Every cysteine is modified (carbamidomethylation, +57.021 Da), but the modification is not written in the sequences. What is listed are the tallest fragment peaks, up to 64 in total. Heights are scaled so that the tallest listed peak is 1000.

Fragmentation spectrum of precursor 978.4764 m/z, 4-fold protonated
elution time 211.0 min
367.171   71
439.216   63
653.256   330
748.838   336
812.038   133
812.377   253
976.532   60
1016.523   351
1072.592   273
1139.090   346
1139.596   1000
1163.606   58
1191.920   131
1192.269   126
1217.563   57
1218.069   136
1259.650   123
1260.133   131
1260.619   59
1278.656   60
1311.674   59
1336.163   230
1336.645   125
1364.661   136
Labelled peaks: 367.171 (b3), 439.216 (y3), 812.038 (b22+++), 812.377 (b22+++ isotope), 1016.523 (y8), 1163.606 (y9), 1217.563 (b22++), 1218.069 (b22++ isotope), 1259.650 (y21++), 1260.619 (y10-NH3), 1364.661 (y11)
Plausible peptides:
- THQFAEDAGPMAHPVRPDSFIEISNFYTLTVYEK (60%)
- other (40%)
Precursor neutral mass: 3909.876 Da

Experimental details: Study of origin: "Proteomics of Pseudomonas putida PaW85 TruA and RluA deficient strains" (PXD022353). This sample is of Pseudomonas putida KT2440 origin. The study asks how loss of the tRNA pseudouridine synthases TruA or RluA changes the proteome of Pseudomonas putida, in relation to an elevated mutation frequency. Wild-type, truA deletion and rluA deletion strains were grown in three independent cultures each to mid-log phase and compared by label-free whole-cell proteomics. Experimental condition: strain: PaW85 (KT2440 isogenic); material: whole cells; genotype: rluA deletion; medium: M9 glucose + casamino acids; time: mid-log phase. Enzyme: trypsin. Instrument | LTQ Orbitrap XL.